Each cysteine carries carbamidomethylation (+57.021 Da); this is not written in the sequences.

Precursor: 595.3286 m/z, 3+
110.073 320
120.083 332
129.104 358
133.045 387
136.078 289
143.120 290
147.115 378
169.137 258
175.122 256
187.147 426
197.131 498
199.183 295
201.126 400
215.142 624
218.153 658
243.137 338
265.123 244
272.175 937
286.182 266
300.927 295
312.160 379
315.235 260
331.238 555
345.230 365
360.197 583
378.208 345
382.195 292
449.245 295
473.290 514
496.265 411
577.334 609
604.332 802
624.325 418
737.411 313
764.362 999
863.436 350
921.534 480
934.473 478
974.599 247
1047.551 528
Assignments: imm H 110.073, imm C(cam) 133.045, y1 175.122, a2 215.142, b2 243.137, y3 345.230, internal MLH 382.195, y4 473.290, y5 604.332, b5 624.325, b6 737.411, y6 764.362, y7 863.436, b8 921.534, y8 934.473, y9 1047.551
Assignment: IEMLHILAVCMQGIR
Estimated confidence: 99%
PTMs: only the fixed ones
Molecular formula: C77H134N22O20S3
Monoisotopic mass: 1782.9307 Da
Share of listed intensity explained: 44%
Cleavages seen: 10 of 14
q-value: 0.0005
From protein: PTS mannose/fructose/sorbose transporter subunit IIC (CKN69_02935, A0A2R8A4D0)
Measured neutral mass: 1782.964 Da

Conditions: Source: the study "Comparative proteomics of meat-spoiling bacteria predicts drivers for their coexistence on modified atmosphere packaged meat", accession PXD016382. Sample conditions: material: bacterial cells; medium: meat simulation medium; time: exponential growth phase. Protease used: trypsin. Acquisition: HCD on Q Exactive HF-X.